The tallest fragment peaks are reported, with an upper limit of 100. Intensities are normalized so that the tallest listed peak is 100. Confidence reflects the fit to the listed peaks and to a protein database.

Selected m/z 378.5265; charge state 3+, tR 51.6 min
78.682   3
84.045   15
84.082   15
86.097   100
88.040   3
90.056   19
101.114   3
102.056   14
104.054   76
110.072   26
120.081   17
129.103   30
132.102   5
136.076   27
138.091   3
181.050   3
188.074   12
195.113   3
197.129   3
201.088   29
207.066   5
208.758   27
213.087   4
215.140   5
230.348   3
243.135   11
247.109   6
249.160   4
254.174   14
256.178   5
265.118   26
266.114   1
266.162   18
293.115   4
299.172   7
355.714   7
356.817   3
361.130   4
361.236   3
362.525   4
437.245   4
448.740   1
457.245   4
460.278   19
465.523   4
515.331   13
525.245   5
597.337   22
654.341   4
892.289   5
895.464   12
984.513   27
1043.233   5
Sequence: MEYIHKIEA (near certain, 99%)
Chemical formula: C51H80N12O15S; Theoretical neutral mass: 1132.5587 Da; Share of listed intensity explained: 68%; Cleavages seen: 5 of 8; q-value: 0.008; Precursor neutral mass: 1132.558 Da; Order not fixed by the main ion series: M1-E2, K6-E8
Assigned peaks: 84.045 immonium E-H2O; 84.082 immonium K-NH3; 86.097 immonium L/I; 90.056 y1; 102.056 immonium E; 104.054 immonium M; 110.072 immonium H; 136.076 immonium Y; 201.088 y2-H2O; 215.140 int IE-CO; 243.135 int IE; 265.118 int EY-CO; 266.162 int HK; 293.115 int EY; 299.172 y5^2; 355.714 y6^2; 437.245 y7^2; 460.278 y4; 597.337 y5; 984.513 y8-H2O

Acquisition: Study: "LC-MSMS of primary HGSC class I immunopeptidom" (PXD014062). Sample species: Homo sapiens. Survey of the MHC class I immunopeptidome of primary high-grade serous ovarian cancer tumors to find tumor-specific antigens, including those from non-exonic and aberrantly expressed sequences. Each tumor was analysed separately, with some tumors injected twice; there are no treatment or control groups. Experimental condition: material: ovarian tumor tissue; clinical group: high-grade serous ovarian carcinoma; extract: MHC class I immunoprecipitated peptides (W6/32). Was there a digestion step? No, the peptides were measured without protease treatment. The instrument in this experiment was Q Exactive HF.